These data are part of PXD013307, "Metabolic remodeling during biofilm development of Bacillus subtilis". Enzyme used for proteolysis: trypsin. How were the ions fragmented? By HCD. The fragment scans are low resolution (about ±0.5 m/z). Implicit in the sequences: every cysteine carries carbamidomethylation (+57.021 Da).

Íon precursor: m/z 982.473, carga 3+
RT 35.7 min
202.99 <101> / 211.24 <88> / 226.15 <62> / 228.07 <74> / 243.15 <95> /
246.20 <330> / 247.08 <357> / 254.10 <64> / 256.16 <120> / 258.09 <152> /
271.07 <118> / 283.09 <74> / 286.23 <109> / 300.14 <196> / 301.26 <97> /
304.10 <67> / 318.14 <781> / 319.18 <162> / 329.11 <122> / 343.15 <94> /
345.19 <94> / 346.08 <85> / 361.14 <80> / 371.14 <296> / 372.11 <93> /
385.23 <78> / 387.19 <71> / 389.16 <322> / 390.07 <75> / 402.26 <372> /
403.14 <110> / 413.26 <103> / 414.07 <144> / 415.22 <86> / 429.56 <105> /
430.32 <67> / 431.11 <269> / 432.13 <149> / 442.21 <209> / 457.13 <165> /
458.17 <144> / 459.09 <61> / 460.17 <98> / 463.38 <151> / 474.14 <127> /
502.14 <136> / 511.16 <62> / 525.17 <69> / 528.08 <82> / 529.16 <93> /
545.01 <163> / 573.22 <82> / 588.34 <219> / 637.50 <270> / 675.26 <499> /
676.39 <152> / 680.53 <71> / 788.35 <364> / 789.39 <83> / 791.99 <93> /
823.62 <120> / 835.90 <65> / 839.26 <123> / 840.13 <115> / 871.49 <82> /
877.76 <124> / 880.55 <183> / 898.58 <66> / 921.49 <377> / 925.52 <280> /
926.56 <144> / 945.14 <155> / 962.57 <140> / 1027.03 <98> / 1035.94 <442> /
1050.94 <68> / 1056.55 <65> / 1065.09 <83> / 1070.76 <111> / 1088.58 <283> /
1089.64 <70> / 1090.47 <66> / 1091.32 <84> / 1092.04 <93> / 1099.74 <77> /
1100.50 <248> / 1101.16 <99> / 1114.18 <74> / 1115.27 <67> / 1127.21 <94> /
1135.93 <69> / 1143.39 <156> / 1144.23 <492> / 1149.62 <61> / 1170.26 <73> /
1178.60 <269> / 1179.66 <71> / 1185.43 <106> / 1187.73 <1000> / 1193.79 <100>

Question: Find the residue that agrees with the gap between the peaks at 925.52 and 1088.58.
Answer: Measured gap 163.06 versus residue mass 163.06: a match to tyrosine (Y).

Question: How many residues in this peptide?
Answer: It contains 27 residues.

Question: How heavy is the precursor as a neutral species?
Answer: By the relation M = (m/z − 1.00728) × 3, M is 2944.397 Da.

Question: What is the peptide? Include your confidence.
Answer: LAMDAASSEFYNKEDGKYHLSGEGVVK [confident]

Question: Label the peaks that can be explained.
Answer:
- 228.07: y2-H2O
- 246.20: y2
- 345.19: y3
- 385.23: y4-NH3
- 402.26: y4
- 403.14: y4 isotope
- 431.11: b4
- 463.38: y9++
- 502.14: b5
- 545.01: y10++
- 573.22: b6
- 588.34: y6
- 637.50: y12++
- 675.26: y7
- 676.39: y7 isotope
- 788.35: y8
- 789.39: y8 isotope
- 823.62: y15++
- 880.55: y16++
- 921.49: y25+++
- 925.52: y9
- 926.56: y9 isotope
- 1035.94: y18++
- 1088.58: y10
- 1089.64: y10 isotope
- 1100.50: y19++
- 1127.21: b20-H2O++
- 1135.93: b20++